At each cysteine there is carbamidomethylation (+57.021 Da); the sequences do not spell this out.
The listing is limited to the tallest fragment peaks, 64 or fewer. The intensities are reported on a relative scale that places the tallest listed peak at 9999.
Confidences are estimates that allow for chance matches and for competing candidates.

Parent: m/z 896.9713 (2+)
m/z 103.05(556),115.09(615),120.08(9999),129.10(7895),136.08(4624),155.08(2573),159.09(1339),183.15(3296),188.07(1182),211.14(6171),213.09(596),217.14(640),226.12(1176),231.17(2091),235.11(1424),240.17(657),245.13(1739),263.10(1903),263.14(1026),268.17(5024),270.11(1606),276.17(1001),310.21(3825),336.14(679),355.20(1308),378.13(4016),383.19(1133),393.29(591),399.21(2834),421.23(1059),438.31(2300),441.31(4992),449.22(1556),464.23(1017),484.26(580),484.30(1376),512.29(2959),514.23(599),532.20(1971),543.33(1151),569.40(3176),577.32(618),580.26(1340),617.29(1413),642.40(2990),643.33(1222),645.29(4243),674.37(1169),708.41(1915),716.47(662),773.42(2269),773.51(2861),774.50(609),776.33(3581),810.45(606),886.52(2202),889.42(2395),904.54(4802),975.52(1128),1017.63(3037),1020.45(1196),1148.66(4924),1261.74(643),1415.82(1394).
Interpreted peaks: 231.17 (y2 +VL) | 441.31 (y4 +PL) | 569.40 (y5 +K) | 716.47 (y6 +F) | 904.54 (y8 +MG) | 1148.66 (y10 +ML) | 1261.74 (y11 +L) | 1415.82 (y13 +PG) | 708.41 (y13^2) | 263.10 (b2 +FD) | 378.13 (b3 +D) | 532.20 (b5 +PG) | 645.29 (b6 +L) | 776.33 (b7 +M) | 889.42 (b8 +L) | 1020.45 (b9 +M) | 235.11 (a2) | 617.29 (a6) | 155.08 (int. PG) | 183.15 (int. PL-CO) | 211.14 (int. PL) | 213.09 (int. DP) | 217.14 (int. LM-CO) | 245.13 (int. LM) | 268.17 (int. PGL) | 270.11 (int. DPG) | 276.17 (int. FK) | 310.21 (int. PLV) | 336.14 (int. MGF) | 383.19 (int. DPGL) | 399.21 (int. PGLM) | 438.31 (int. KPLV) | 449.22 (int. LMGF) | 464.23 (int. MGFK) | 512.29 (int. PGLML) | 643.33 (int. PGLMLM) | 120.08 (Imm-F)
Best match: FDDPGLMLMGFKPLVL
Posterior probability: 0.99
Mods: none
Molecular formula: C85H133N17O21S2
Calculated mass: 1791.9303 Da
Error: -1.3 ppm
Matched intensity: 69%
Cleavages seen: 11 of 15
Residues whose order the peaks leave open: F1-D2, P4-G5, P13-L14, V15-L16

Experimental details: Taxon: Homo sapiens. Fragmented by HCD.